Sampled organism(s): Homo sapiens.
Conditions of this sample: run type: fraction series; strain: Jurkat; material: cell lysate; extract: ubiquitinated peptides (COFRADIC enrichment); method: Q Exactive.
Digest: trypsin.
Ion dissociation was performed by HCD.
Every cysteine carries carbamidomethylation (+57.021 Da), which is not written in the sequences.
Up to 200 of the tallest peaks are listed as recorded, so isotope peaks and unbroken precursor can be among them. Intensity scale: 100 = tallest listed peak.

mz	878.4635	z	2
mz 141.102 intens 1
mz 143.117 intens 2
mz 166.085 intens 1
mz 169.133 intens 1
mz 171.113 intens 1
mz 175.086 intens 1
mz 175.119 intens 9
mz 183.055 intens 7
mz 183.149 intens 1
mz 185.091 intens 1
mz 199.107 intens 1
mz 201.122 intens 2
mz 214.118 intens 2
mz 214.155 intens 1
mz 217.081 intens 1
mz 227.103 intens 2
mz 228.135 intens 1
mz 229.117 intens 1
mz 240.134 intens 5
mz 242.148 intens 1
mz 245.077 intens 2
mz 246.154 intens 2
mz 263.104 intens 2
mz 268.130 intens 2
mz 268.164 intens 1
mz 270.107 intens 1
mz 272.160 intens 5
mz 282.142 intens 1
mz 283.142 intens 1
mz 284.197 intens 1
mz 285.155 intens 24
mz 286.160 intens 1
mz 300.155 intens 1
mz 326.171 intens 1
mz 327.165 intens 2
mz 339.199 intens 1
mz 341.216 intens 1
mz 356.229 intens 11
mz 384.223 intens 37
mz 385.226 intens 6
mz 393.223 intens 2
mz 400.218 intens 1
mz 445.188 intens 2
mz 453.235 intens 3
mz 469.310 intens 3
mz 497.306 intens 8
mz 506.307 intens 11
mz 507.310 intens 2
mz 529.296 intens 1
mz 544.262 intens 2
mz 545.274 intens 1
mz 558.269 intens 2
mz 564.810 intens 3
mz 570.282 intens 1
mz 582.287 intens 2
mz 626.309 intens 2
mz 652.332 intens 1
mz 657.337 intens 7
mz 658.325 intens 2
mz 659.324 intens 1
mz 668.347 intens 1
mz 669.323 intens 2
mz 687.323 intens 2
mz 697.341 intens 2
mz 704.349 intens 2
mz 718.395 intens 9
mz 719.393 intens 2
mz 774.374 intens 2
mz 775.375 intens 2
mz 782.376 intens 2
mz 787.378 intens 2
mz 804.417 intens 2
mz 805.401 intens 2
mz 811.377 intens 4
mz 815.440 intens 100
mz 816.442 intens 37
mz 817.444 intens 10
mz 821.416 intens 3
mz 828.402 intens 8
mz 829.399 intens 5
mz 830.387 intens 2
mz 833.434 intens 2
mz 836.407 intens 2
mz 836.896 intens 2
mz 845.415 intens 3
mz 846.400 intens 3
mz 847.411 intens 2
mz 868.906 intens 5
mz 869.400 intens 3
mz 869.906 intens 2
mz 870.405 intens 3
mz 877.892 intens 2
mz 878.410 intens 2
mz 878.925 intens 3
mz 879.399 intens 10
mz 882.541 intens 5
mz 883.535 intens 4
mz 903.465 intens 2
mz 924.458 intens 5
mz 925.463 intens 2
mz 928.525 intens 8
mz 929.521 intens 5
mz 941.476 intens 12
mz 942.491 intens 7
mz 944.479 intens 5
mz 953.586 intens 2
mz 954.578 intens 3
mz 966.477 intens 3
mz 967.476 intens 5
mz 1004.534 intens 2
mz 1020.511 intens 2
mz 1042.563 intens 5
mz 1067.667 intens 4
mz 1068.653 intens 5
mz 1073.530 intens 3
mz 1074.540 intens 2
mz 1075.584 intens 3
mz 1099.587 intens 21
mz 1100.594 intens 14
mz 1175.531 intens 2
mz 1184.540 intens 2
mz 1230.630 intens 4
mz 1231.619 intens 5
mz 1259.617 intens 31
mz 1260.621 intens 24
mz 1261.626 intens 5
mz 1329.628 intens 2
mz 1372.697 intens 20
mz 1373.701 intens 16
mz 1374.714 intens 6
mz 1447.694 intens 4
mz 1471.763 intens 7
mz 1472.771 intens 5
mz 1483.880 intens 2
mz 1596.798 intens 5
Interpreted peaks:
* 175.119 = y1 +R
* 246.154 = y2 +A
* 393.223 = y3 +F
* 506.307 = y4 +L
* 815.440 = y7 +PPD
* 928.525 = y8 +I
* 1042.563 = y9 +N
* 1099.587 = y10 +G
* 1259.617 = y11 +C
* 1372.697 = y12 +L
* 1471.763 = y13 +V
* 171.113 = b1 +(ac)-K
* 285.155 = b2 +N
* 384.223 = b3 +V
* 497.306 = b4 +L
* 657.337 = b5 +C
* 828.402 = b7 +GN
* 941.476 = b8 +I
* 268.130 = b2-NH3
* 811.377 = b7-NH3
* 924.458 = b8-NH3
* 143.117 = a1
* 356.229 = a3
* 469.310 = a4
* 201.122 = internal-DL-CO
* 214.118 = internal-NV
* 228.135 = internal-NI
* 229.117 = internal-DL
* 326.171 = internal-PDL
* 445.188 = internal-LCGN
* 286.160 = b2+i
* 385.226 = b3+i
* 507.310 = y4+i
* 816.442 = y7+i
* 817.444 = y7+2i
* 829.399 = b7+i
* 925.463 = b8-NH3+i
* 929.521 = y8+i
* 1100.594 = y10+i
* 1260.621 = y11+i
* 1261.626 = y11+2i
* 1373.701 = y12+i
* 1374.714 = y12+2i
* 1472.771 = y13+i
Potential peptides:
#1 (ac)-KNVLCGNIPPDLFAR (prob. 0.95)
PTMs: acetylation on the N-terminus
Molecular formula: C78H126N22O22S
Calculated mass: 1754.9138 Da
From protein: Transcription elongation factor A protein 1 (TCEA1, P23193)
Residues: 208-222
Observed mass: 1754.912 Da
Stretches of unproven order: P9-D11